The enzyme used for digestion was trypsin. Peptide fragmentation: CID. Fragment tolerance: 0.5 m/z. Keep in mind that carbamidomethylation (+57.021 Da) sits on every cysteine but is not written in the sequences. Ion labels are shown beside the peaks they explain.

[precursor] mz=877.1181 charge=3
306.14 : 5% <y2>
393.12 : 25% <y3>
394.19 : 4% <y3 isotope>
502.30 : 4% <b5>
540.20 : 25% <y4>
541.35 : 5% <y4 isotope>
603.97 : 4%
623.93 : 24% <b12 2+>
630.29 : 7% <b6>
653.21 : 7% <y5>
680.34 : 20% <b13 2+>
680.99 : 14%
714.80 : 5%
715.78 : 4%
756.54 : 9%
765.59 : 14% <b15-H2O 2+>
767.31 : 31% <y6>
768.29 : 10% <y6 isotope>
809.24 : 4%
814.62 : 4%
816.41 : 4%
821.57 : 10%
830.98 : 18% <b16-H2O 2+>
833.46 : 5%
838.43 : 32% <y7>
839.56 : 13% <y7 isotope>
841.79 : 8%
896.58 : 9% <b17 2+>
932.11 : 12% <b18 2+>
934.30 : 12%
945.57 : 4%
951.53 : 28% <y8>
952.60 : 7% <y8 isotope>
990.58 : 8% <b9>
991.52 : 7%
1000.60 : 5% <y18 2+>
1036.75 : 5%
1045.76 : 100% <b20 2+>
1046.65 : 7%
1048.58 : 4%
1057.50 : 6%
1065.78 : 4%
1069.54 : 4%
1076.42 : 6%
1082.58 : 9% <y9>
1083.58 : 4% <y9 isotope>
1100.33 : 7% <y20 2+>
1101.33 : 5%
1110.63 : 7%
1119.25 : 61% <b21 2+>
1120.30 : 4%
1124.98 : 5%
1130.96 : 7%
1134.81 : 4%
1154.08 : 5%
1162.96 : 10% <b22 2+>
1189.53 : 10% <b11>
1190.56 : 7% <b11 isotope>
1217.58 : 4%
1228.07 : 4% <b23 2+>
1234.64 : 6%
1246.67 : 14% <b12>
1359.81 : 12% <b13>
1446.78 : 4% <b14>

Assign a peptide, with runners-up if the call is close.
LGFIAQSCLAQGLSTMLANLFSMR [99%]

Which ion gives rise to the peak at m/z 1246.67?
m/z: 1246.67 | Ion: b12 | Description: the first 12 residues (LGFIAQSCLAQG), charge 1+

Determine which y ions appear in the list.
y2, y3, y4, y5, y6, y7, y8, y9, y18 and y20.

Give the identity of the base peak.
Assignment for m/z 1045.76: b20 2+, i.e. the first 20 residues (LGFIAQSCLAQGLSTMLANL), charge 2+.